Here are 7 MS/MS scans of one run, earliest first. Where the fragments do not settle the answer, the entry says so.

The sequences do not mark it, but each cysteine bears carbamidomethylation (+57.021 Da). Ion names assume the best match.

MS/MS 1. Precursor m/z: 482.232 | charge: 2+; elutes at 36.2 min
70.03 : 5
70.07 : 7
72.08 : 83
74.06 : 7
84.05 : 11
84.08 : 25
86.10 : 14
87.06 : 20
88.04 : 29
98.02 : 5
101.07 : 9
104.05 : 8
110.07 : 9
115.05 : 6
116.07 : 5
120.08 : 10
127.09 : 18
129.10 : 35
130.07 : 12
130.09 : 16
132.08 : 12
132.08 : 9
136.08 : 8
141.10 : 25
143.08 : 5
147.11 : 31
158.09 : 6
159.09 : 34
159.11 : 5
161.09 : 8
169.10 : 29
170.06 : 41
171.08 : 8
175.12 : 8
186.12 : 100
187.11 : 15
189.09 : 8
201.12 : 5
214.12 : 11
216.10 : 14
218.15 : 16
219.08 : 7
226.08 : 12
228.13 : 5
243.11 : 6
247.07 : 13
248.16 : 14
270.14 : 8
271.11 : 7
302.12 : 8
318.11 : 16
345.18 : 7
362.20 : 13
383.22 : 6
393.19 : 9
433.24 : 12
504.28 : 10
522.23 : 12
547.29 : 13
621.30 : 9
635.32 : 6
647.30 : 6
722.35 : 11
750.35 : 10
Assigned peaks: 147.11 y1, 248.16 y2, 362.20 y3, 433.24 y4, 504.28 y5, 635.32 y6, 750.35 y7, 214.12 b2, 129.10 y1-H2O, 130.09 y1-NH3, 345.18 y3-NH3, 87.06 a1, 186.12 a2, 318.11 internal DMA, 72.08 Imm-V, 74.06 Imm-T, 84.08 Imm-K-NH3, 88.04 Imm-D, 104.05 Imm-M
First choice: NVDMAANTK (secure, 99%)
Chemical formula: C38H66N12O15S
Stretches of unproven order: N1-V2

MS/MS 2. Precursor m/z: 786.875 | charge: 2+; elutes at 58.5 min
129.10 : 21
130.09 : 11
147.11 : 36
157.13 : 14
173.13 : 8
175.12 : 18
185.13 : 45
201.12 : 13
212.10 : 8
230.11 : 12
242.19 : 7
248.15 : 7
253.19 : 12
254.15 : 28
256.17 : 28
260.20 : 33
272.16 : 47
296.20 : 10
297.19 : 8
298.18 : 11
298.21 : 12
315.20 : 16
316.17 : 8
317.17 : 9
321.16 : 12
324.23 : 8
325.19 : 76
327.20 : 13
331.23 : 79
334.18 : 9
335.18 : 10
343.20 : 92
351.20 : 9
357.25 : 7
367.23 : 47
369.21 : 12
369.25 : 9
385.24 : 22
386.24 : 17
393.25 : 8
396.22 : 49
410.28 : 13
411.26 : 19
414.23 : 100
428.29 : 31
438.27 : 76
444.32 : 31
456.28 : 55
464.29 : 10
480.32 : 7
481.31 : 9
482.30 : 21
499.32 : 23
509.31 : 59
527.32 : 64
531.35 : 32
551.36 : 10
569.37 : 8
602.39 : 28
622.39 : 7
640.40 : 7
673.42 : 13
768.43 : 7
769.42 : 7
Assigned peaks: 175.12 y1
First choice: QDEIYDIHVNNGR (uncertain, 60%)

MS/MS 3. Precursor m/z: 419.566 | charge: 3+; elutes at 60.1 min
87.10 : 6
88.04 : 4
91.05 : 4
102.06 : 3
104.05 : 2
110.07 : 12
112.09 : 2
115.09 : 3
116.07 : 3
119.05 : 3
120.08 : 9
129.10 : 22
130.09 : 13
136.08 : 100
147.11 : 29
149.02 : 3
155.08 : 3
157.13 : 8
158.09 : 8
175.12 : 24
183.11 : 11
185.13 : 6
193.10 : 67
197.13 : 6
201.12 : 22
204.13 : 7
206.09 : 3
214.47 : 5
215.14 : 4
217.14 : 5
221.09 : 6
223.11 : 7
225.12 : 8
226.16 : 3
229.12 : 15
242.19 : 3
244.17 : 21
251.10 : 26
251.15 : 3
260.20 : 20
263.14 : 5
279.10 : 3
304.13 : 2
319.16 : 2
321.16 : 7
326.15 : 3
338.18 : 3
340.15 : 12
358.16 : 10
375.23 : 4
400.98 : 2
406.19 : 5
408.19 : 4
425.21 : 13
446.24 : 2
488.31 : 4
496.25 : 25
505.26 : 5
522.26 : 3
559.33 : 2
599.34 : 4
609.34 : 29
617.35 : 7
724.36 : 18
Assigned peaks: 147.11 y1, 204.13 y2, 319.16 y3, 406.19 y4, 505.26 y5, 326.15 b3, 129.10 y1-H2O, 130.09 y1-NH3, 522.26 b5-H2O, 88.04 Imm-D, 110.07 Imm-H
First choice: TSHITIVVSDGK (probable, 90%)
Chemical formula: C54H93N15O19
Protein: Large ribosomal subunit protein uL22 (rplV, Q99S26)
Stretches of unproven order: T1-H3, I4-V7
Probably mixed in: LDLASYR, 2+, precursor 419.23. Ions: 175.12 y1, 229.12 b2, 338.18 y2, 425.21 y3, 496.25 y4, 609.34 y5, 724.36 y6

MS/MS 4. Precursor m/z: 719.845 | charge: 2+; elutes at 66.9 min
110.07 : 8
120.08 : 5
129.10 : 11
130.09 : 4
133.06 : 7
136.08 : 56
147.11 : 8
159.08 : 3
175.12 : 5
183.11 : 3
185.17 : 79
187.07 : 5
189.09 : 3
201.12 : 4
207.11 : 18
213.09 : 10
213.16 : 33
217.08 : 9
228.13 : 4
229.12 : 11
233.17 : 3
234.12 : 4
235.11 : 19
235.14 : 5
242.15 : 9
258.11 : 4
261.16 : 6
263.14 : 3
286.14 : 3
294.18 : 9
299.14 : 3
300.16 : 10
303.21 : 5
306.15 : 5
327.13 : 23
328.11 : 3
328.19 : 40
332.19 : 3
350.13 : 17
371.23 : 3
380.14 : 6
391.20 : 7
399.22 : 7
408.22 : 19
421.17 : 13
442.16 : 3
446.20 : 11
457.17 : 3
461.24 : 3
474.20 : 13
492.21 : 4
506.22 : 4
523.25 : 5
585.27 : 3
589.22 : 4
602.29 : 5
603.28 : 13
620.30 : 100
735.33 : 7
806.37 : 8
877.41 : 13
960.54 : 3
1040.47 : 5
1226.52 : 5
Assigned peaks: 147.11 y1, 294.18 y2, 408.22 y3, 523.25 y4, 620.30 y5, 735.33 y6, 806.37 y7, 877.41 y8, 1040.47 y9, 1226.52 y11, 213.16 b2, 328.19 b3, 399.22 b4, 129.10 y1-H2O, 130.09 y1-NH3, 391.20 y3-NH3, 506.22 y4-NH3, 602.29 y5-H2O, 603.28 y5-NH3, 185.17 a2, 371.23 a4, 159.08 internal DA-CO, 187.07 internal DA, 201.12 internal ID-CO, 207.11 internal AY-CO, 213.09 internal DP, 229.12 internal ID, 235.11 internal AY, 258.11 internal AAD, 300.16 internal IDA, 306.15 internal AYA, 327.13 internal PDN, 328.11 internal DPD, 350.13 internal DAY, 421.17 internal DAYA, 442.16 internal DPDN, 474.20 internal PDNF, 120.08 Imm-F, 136.08 Imm-Y
First choice: VIDAYAADPDNFK (secure, 99%)
Chemical formula: C65H95N15O22
Stretches of unproven order: V1-I2

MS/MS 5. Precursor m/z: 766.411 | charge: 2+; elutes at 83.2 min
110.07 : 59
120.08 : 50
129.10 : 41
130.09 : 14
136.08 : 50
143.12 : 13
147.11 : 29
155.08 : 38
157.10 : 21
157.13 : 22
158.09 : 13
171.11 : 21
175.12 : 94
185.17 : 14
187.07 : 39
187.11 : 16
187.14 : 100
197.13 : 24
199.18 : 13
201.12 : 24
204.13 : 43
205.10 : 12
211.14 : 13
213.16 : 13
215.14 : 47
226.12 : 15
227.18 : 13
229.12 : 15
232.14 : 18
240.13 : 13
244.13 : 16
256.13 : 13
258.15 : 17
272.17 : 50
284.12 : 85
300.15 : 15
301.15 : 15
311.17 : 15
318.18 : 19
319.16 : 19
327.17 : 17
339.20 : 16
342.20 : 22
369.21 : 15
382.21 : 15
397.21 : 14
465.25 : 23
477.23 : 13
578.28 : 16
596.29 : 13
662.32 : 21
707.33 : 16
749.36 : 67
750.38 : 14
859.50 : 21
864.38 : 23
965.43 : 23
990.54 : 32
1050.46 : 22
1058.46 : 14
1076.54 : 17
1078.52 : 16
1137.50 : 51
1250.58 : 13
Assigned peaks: 175.12 y1, 859.50 y8, 990.54 y9, 300.15 b3, 158.09 y1-NH3, 215.14 a2
First choice: ELGEIMTANVTVVR (probable, 90%)
Chemical formula: C65H114N18O22S
Stretches of unproven order: E1-G3, E4-I5, T7-V13

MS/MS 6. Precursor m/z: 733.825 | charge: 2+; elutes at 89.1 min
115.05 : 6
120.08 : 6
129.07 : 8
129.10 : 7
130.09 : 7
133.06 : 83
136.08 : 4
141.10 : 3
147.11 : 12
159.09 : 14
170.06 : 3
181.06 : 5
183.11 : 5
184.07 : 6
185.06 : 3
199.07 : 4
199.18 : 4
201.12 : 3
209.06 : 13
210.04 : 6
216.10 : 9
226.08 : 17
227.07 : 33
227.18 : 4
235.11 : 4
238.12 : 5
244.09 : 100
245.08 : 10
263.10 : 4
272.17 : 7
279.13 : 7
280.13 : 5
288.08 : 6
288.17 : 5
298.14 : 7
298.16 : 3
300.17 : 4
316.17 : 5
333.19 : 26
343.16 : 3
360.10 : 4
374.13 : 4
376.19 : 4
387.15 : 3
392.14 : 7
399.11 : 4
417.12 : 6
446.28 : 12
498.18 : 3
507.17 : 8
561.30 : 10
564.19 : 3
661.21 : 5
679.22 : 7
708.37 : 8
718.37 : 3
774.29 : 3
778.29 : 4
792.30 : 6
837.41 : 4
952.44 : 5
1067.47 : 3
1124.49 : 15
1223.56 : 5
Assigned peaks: 147.11 y1, 333.19 y2, 446.28 y3, 561.30 y4, 708.37 y5, 837.41 y6, 952.44 y7, 1067.47 y8, 1124.49 y9, 1223.56 y10, 244.09 b2, 343.16 b3, 129.10 y1-H2O, 130.09 y1-NH3, 316.17 y2-NH3, 226.08 b2-H2O, 227.07 b2-NH3, 498.18 b5-NH3, 216.10 a2, 235.11 internal FD-CO, 245.08 internal DE, 263.10 internal FD, 288.08 internal GDD, 300.17 internal LW, 360.10 internal DDE, 374.13 internal DEF-H2O, 376.19 internal FDL, 387.15 internal VGDD, 392.14 internal DEF, 417.12 internal GDDE, 507.17 internal DDEF, 120.08 Imm-F, 159.09 Imm-W
First choice: DQVGDDEFDLWK (secure, 99%)
Chemical formula: C65H91N15O24
Stretches of unproven order: D1-Q2

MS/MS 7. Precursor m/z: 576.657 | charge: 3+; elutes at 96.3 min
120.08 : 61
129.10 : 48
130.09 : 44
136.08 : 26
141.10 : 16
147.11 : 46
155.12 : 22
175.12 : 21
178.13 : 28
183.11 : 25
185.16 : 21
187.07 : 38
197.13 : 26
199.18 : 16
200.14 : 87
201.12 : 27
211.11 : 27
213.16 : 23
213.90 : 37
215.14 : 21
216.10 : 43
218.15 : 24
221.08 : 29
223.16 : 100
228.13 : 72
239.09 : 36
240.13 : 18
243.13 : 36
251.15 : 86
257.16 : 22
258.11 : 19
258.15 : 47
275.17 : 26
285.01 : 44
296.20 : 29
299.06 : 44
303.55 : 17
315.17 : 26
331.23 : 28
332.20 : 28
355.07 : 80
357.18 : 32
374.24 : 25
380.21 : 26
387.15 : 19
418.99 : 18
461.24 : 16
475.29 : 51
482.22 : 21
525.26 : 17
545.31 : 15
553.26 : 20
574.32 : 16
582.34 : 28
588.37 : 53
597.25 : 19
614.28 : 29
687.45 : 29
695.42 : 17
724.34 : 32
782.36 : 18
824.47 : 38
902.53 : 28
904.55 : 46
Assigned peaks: 147.11 y1, 275.17 y2, 374.24 y3, 475.29 y4, 588.37 y5, 687.45 y6, 902.53 y8, 228.13 b2, 357.18 b3, 614.28 b6, 129.10 y1-H2O, 130.09 y1-NH3, 257.16 y2-H2O, 258.15 y2-NH3, 211.11 b2-NH3, 597.25 b6-NH3, 200.14 a2, 258.11 internal EAG, 315.17 internal VSQ, 387.15 internal EAGE
First choice: NLEAGEIVSQVLTVQK (secure, 99%)
Chemical formula: C75H130N20O26
Protein: Probable dual-specificity RNA methyltransferase RlmN (rlmN, Q99UQ0)
Stretches of unproven order: N1-L2, A4-E6, I7-V8, S9-Q10

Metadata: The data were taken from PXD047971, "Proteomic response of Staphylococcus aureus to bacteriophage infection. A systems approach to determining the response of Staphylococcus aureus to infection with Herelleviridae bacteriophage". Sample from Staphylococcus aureus. The study asks how a phage-resistant clinical Staphylococcus aureus strain of sequence type 239 responds to infection with a Herelleviridae phage. Exponential cultures were either infected with phage vB_SauM-515A1 at MOI 10 or left uninfected for 30 min, in three biological replicates, and analysed by proteomics alongside transcriptomics. Cells were lysed with lysostaphin and deoxycholate, reduced with TCEP, alkylated with chloroacetamide, precipitated with chloroform-methanol, digested with trypsin and desalted on C18. Analysis was by nanoLC reversed-phase C18 on a Q Exactive HF-X with nano-ESI. Sample conditions: strain: SA191REV (sequence type 239); material: cells; medium: LB. The proteins were cleaved with trypsin.